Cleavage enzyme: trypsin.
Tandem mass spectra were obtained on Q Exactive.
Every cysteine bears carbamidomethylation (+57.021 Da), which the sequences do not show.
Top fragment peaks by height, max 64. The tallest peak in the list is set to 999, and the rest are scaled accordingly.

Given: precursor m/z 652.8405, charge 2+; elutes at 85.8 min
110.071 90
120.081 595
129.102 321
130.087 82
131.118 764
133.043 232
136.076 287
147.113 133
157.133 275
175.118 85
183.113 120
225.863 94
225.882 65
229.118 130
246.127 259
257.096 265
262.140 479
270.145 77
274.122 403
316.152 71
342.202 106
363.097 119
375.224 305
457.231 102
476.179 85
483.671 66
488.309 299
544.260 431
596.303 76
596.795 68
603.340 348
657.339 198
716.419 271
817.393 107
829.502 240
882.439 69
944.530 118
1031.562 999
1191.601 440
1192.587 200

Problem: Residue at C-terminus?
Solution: The residue is lysine (K).

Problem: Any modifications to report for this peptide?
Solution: No, there is none to report.

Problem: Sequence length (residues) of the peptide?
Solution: The peptide is 11 residues long.

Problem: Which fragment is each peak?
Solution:
  147.113 y1
  262.140 y2
  375.224 y3
  488.309 y4
  603.340 y5
  716.419 y6
  829.502 y7
  944.530 y8
  1031.562 y9
  1191.601 y10
  596.303 y10^2+
  274.122 b2
  476.179 b4
  129.102 y1-H2O
  130.087 y1-NH3
  246.127 a2
  229.118 internal-DI
  316.152 internal-SDI
  342.202 internal-DIL
  363.097 internal-CSD
  457.231 internal-DILD
  133.043 imm. C(cam)

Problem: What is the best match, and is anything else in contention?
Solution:
1. ICSDILDIIDK (almost certain)

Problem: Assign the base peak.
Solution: Peak m/z 1031.562 -> y9: the last 9 residues (SDILDIIDK), charge 1+.

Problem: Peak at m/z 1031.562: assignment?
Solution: The ion y9 gives the peak at m/z 1031.562; it corresponds to the last 9 residues (SDILDIIDK), charge 1+.

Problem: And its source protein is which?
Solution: 14-3-3 domain-containing protein (A0A3Q7GCH0), residues 176 to 186 (not unique: other genes encoding it, 1).